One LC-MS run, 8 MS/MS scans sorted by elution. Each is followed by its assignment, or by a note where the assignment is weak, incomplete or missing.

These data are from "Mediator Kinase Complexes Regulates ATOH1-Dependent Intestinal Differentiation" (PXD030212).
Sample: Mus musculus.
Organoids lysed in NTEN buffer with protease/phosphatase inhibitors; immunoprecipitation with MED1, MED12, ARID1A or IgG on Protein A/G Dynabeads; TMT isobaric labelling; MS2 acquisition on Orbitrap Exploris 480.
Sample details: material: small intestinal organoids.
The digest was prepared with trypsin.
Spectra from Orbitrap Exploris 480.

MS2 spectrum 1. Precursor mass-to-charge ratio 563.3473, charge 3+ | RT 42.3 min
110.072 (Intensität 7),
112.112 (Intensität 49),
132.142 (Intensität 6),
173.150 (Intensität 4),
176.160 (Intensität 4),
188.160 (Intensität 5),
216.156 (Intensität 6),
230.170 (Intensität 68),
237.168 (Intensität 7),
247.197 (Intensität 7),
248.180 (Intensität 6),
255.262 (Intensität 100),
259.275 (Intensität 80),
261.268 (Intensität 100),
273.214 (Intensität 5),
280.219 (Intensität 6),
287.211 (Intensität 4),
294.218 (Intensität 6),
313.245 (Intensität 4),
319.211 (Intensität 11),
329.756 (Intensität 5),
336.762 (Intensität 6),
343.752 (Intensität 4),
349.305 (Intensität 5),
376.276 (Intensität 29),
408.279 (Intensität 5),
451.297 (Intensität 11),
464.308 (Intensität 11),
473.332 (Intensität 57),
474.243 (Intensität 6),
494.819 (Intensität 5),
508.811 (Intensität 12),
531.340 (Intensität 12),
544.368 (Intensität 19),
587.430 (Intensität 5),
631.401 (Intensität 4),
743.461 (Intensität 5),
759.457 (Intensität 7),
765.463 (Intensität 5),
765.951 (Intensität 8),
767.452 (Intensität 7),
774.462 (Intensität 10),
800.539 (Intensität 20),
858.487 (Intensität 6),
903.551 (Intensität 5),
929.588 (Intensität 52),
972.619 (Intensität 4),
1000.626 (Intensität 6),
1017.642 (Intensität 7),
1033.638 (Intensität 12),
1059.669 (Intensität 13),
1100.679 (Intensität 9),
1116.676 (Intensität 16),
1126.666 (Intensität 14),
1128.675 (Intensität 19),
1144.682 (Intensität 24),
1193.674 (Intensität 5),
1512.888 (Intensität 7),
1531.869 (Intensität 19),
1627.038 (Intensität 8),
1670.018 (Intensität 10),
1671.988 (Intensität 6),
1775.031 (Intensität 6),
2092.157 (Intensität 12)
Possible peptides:
- [TMT6plex]-K[TMT6plex]LNDSQAPK[TMT6plex] (99%)
Modifications: a TMT 6/10/11-plex tag on the N-terminus, a TMT 6/10/11-plex tag on K1 and a TMT 6/10/11-plex tag on K9 | Theoretical neutral mass: 1687.0237 Da | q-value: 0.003 | Stretches of unproven order: L2-D4
Matched peaks: 230.170 intact tag | 237.168 y2++ | 294.218 b1++ | 376.276 y1 | 473.332 y2 | 508.811 b5++ | 544.368 y3 | 587.430 b1 | 759.457 y5 | 929.588 b4 | 1116.676 a6 | 1126.666 b6-H2O | 1144.682 b6

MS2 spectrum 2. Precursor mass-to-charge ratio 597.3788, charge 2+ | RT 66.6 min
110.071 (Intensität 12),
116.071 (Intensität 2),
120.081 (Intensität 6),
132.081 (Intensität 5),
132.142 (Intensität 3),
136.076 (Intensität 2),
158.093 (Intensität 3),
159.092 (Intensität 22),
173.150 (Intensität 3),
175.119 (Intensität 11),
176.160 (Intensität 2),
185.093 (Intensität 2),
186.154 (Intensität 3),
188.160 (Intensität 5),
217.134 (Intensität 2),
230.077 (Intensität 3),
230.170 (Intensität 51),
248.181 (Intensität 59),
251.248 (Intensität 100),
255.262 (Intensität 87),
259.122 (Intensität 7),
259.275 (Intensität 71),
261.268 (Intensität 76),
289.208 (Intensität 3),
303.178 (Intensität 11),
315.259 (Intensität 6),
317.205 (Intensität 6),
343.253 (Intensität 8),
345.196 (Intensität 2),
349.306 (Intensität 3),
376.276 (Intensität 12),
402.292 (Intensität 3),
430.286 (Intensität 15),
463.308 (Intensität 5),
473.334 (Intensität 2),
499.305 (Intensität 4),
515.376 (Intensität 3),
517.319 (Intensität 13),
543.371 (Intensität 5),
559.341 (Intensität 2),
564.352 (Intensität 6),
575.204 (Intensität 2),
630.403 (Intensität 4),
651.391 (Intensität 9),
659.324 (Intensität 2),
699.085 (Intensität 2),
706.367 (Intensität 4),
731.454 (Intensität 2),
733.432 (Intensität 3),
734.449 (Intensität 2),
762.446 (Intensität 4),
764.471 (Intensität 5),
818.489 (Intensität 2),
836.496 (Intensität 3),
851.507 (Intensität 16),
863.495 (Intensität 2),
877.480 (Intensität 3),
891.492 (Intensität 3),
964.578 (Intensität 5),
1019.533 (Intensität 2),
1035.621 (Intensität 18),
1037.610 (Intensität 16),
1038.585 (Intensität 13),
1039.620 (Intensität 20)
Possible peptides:
- [TMT6plex]-LSLSTSK[TMT6plex] (75%)
- [TMT6plex]-LSSLTSK[TMT6plex] (10%)
- none of these (15%)
More than one sequence is compatible with the scan.
Matched peaks for the first candidate: 230.170 intact tag | 315.259 a1 | 343.253 b1 | 376.276 y1 | 402.292 a2 | 430.286 b2 | 463.308 y2 | 515.376 a3 | 543.371 b3 | 564.352 y3 | 630.403 b4 | 651.391 y4 | 731.454 b5 | 764.471 y5 | 818.489 b6 | 851.507 y6

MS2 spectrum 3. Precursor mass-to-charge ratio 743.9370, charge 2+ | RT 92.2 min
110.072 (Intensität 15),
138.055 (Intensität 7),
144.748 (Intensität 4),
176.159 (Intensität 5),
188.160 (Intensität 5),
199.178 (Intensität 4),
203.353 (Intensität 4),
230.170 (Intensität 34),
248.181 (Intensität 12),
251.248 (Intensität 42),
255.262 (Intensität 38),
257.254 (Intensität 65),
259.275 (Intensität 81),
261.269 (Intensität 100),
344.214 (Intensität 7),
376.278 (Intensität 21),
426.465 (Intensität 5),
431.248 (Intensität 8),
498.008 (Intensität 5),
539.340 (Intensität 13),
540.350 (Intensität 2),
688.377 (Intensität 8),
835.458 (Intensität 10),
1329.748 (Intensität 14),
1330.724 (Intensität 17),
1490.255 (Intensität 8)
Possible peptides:
- [TMT6plex]-NSLGSFIYK[TMT6plex] (90%)
Modifications: a TMT 6/10/11-plex tag on the N-terminus and a TMT 6/10/11-plex tag on K9 | Theoretical neutral mass: 1485.8597 Da | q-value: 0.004 | Stretches of unproven order: L3-S5
Matched peaks: 230.170 intact tag | 344.214 b1 | 376.278 y1 | 431.248 b2 | 539.340 y2 | 688.377 b5 | 835.458 b6

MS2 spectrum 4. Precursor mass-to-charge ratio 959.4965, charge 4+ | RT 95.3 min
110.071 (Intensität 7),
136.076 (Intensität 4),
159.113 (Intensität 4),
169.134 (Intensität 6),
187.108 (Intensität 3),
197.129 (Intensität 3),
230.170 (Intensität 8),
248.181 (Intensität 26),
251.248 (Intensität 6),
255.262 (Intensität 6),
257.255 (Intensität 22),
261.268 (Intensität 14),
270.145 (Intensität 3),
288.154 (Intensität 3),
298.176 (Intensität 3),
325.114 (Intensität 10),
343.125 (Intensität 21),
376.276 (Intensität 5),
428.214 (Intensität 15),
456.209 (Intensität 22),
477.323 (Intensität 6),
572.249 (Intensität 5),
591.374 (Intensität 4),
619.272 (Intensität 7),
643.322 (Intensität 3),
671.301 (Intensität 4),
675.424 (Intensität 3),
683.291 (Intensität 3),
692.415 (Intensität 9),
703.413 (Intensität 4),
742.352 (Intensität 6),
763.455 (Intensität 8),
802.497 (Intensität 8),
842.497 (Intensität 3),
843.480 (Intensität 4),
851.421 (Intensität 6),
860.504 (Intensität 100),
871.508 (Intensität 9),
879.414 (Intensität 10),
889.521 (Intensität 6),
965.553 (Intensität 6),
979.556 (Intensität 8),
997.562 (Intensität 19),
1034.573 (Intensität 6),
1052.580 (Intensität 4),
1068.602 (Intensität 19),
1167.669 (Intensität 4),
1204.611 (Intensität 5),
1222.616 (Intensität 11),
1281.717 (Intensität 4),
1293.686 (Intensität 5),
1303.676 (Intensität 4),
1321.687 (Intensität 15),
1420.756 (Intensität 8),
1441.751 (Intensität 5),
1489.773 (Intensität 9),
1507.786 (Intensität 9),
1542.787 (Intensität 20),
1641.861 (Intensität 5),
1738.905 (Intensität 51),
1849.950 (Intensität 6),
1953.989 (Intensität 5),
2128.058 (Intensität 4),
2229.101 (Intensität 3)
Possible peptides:
- [TMT6plex]-Q[Ammonia-loss]SSGLYSLSSVVSVTSSSQPVTC[Carbamidomethyl]NVAHPATNTK[TMT6plex] (65%)
- none of these (35%)
Matched peaks: 110.071 imm H | 136.076 imm Y | 159.113 int(SV-CO) | 169.134 int(PV-CO) | 187.108 int(SV) | 197.129 int(PV) | 230.170 intact tag | 270.145 int(PAT) | 288.154 int(SLS) | 298.176 int(PVT) | 376.276 y1 | 477.323 y2 | 572.249 int(PVTC[Carbamidomethyl]N) | 591.374 y3 | 692.415 y4 | 763.455 y5 | 842.497 y6-H2O | 843.480 y6-NH3 | 860.504 y6 | 979.556 y7-H2O | 997.562 y7 | 1068.602 y8 | 1167.669 y9 | 1204.611 b10-H2O | 1222.616 b10 | 1281.717 y10 | 1293.686 a11 | 1303.676 b11-H2O | 1321.687 b11 | 1420.756 b12 | 1441.751 y11 | 1489.773 b13-H2O | 1507.786 b13 | 1542.787 y12 | 1641.861 y13 | 1738.905 y14 | 1849.950 y15-NH3 | 1953.989 y16 | 2128.058 y18 | 2229.101 y19

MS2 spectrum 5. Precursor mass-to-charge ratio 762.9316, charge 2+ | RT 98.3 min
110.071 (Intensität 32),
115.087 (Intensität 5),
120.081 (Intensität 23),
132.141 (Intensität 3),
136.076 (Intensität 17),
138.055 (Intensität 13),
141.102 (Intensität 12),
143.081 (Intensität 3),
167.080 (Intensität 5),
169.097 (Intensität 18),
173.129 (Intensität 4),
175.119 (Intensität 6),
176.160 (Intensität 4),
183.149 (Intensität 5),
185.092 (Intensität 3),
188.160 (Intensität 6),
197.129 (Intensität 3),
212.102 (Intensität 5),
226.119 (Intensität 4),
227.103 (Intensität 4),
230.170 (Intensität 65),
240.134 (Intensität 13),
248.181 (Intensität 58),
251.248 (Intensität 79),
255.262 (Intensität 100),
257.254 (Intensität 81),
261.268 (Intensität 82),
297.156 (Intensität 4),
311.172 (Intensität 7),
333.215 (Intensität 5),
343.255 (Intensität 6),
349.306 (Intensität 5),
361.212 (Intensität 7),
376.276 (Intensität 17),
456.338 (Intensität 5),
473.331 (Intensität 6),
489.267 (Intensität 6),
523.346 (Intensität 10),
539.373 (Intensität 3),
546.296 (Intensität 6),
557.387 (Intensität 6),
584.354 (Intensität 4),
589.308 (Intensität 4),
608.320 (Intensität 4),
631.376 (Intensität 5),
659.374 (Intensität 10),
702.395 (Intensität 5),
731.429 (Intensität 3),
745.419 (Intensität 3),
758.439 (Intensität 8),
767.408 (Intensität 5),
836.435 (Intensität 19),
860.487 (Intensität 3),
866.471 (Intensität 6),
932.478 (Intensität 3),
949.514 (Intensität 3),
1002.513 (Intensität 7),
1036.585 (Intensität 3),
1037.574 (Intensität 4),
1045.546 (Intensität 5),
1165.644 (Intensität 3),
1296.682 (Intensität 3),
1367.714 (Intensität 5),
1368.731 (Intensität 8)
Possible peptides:
- [TMT6plex]-MQGLVEDFK[TMT6plex] (75%)
- none of these (25%)
Matched peaks: 120.081 imm F | 230.170 intact tag | 333.215 a1 | 361.212 b1 | 376.276 y1 | 489.267 b2 | 523.346 y2 | 546.296 b3 | 631.376 a4 | 659.374 b4 | 758.439 b5 | 767.408 y4 | 866.471 y5 | 1002.513 b7 | 1036.585 y7

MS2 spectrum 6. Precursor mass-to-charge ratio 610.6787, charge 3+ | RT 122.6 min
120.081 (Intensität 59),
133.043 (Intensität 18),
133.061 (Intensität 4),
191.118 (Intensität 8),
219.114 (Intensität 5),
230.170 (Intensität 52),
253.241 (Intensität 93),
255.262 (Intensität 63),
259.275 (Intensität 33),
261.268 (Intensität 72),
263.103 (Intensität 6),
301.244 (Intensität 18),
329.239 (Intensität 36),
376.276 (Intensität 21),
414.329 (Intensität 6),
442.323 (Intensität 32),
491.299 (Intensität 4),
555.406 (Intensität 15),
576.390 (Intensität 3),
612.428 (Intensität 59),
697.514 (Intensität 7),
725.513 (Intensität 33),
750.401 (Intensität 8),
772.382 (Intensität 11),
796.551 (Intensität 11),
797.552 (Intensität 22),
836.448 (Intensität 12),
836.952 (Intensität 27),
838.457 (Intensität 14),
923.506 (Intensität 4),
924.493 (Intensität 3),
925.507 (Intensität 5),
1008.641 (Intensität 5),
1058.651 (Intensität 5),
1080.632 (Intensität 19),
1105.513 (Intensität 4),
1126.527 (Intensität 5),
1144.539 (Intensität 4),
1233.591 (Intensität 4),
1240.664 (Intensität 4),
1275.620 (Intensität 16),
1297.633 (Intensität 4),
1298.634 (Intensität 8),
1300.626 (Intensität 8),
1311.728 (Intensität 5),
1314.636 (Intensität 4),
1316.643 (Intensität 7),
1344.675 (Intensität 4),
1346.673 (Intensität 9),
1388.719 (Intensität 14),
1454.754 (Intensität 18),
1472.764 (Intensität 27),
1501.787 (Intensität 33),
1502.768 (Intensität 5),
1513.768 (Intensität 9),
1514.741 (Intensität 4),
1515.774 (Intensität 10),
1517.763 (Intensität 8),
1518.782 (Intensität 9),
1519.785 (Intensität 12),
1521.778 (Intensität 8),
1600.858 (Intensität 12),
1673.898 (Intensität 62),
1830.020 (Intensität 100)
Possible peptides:
- [TMT6plex]-VIIGLAFDC[Carbamidomethyl]VDK[TMT6plex] plus a sodium ion in place of a proton (+21.982 Da), site not determined (90%)
Matched peaks: 120.081 imm F | 133.043 imm C(cam) | 230.170 intact tag | 301.244 a1 | 329.239 b1 | 376.276 y1 | 414.329 a2 | 442.323 b2 | 491.299 y2 | 555.406 b3 | 612.428 b4 | 697.514 a5 | 725.513 b5 | 750.401 y4 | 796.551 b6 | 1080.632 b8 | 1105.513 y7 | 1240.664 b9 | 1275.620 y9 | 1454.754 b11 | 1501.787 y11 | 1830.020 precursor

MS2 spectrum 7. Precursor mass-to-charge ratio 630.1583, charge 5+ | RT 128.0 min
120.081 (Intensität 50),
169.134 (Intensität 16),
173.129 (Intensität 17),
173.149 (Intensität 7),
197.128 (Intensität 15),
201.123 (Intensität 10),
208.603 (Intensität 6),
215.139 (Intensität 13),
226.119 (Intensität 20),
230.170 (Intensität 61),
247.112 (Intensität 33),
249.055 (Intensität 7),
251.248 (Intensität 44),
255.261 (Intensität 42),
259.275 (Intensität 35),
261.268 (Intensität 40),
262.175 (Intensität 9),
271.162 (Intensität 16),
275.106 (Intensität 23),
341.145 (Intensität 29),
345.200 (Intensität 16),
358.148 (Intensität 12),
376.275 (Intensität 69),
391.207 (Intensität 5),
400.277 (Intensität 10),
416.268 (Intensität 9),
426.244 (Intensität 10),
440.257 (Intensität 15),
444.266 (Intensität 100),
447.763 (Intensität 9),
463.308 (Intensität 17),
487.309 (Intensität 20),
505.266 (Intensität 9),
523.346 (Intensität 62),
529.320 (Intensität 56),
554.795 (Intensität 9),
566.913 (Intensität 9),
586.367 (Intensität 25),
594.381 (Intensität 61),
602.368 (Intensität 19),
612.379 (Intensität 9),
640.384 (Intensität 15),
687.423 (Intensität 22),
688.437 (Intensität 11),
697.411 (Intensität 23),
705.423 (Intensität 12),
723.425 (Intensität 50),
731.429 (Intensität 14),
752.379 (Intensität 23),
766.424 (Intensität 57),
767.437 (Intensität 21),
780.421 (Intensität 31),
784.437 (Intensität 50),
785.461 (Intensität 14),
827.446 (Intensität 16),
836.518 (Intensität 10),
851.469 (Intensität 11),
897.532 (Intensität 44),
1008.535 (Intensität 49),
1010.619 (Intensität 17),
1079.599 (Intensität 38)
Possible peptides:
- [TMT6plex]-DVPVGSIIC[Carbamidomethyl]ITVEK[TMT6plex]PQ[Deamidated]DIEAFK[TMT6plex] (75%)
- [TMT6plex]-DVPVGSIIC[Carbamidomethyl]ITVEK[TMT6plex]PQDIEAFK[TMT6plex] as its M+1 isotope (10%)
A deamidated peptide is hard to tell from a heavier isotope of the unmodified one.
Matched peaks for the first candidate: 120.081 imm F | 169.134 int(VP-CO) | 173.129 int(SI-CO) | 197.128 int(VP) | 201.123 int(SI) | 215.139 int(IT) | 230.170 intact tag | 262.175 y2++ | 345.200 b1 | 376.275 y1 | 416.268 a2 | 444.266 b2 | 487.309 int(EK[TMT6plex]) | 523.346 y2 | 594.381 y3 | 640.384 b4 | 687.423 int(TVEK[TMT6plex]) | 697.411 b5 | 705.423 y4-H2O | 723.425 y4 | 766.424 b6-H2O | 784.437 b6 | 836.518 y5 | 897.532 b7 | 1010.619 b8

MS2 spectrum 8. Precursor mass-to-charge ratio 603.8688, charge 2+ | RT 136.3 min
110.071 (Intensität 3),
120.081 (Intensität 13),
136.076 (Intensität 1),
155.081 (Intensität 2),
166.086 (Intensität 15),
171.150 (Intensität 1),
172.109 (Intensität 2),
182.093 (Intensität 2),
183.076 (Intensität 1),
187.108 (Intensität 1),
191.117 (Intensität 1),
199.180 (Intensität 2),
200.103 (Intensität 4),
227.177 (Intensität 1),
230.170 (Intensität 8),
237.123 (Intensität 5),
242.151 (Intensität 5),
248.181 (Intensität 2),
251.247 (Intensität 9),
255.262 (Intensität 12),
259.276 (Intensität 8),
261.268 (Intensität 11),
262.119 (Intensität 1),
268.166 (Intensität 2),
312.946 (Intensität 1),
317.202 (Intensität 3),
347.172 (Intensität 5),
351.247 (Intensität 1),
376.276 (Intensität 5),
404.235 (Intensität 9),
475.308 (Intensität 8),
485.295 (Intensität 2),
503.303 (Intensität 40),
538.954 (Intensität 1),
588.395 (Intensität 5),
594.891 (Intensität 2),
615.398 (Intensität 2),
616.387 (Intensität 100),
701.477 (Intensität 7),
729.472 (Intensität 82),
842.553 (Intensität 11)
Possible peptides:
- [TMT6plex]-SSVLLIQAF (99%)
Modifications: a TMT 6/10/11-plex tag on the N-terminus | Theoretical neutral mass: 1205.7223 Da | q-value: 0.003 | Stretches of unproven order: none
Matched peaks: 120.081 imm F | 166.086 y1 | 172.109 int(QA-CO) | 187.108 int(SV) | 199.180 int(LL-CO) | 200.103 int(QA) | 227.177 int(LL) | 230.170 intact tag | 237.123 y2 | 242.151 int(IQ) | 317.202 b1 | 347.172 y3-H2O | 404.235 b2 | 475.308 a3 | 485.295 b3-H2O | 503.303 b3 | 588.395 a4 | 616.387 b4 | 701.477 a5 | 729.472 b5 | 842.553 b6